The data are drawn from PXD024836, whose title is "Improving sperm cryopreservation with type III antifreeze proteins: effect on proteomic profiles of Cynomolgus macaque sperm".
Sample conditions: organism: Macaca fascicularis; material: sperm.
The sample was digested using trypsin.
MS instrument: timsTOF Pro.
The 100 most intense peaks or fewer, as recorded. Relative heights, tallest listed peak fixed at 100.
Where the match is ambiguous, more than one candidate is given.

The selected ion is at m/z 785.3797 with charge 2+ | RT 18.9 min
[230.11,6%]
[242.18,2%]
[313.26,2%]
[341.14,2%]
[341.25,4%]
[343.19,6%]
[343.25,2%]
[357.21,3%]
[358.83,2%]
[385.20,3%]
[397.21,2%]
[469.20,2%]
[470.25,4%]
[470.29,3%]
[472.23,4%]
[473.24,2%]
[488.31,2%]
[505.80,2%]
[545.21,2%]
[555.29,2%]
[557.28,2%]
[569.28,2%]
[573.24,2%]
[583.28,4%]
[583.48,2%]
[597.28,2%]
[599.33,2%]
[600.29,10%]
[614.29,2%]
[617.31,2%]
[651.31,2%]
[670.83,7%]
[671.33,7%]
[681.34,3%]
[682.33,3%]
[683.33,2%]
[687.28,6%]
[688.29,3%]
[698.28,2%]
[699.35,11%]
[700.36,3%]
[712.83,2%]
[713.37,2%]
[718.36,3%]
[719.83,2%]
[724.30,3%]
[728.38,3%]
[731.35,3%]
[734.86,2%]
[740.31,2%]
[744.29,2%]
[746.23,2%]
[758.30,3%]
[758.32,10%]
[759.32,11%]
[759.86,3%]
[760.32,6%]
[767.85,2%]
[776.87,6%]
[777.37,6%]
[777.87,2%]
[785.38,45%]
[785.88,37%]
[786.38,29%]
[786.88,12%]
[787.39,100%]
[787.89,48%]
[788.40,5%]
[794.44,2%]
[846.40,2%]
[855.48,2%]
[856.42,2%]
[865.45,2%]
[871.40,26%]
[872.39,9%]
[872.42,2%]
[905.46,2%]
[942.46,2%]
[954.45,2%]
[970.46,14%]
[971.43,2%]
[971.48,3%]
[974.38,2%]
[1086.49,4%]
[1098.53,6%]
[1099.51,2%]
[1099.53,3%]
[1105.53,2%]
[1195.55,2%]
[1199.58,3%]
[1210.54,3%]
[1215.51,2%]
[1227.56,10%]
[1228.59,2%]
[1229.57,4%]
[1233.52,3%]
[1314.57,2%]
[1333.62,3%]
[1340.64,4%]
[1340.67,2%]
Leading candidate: TQIEQVIANC(cam)EHK
Conf.: 0.99
Alternative assignments: -
Modified residues: carbamidomethylation on C10 | Monoisotopic mass: 1568.7617 Da | Mass error: -10.7 ppm | Share of listed intensity explained: 47% | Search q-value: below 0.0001 | Order not shown by the fragments: C10-K13
Labelled peaks: 230.11 is b2 | 343.19 is b3 | 472.23 is b4 | 473.24 is b4 iso1 | 573.24 is y4 | 600.29 is b5 | 614.29 is y10(2+) | 670.83 is y11(2+) | 671.33 is y11(2+) iso1 | 681.34 is b6-H2O | 682.33 is b6-NH3 | 683.33 is b6-NH3 iso1 | 687.28 is y5 | 688.29 is y5 iso1 | 699.35 is b6 | 734.86 is y12(2+) | 740.31 is y6-H2O | 758.32 is y6 | 776.87 is p-NH3(2+) | 777.37 is p-NH3(2+) iso1 | 777.87 is p-NH3(2+) iso2 | 785.38 is p(2+) | 785.88 is p(2+) iso1 | 786.38 is p(2+) iso2 | 786.88 is p(2+) iso3 | 794.44 is b7-H2O | 865.45 is b8-H2O | 871.40 is y7 | 970.46 is y8 | 1098.53 is y9 | 1099.53 is y9 iso1 | 1210.54 is y10-NH3 | 1227.56 is y10 | 1340.67 is y11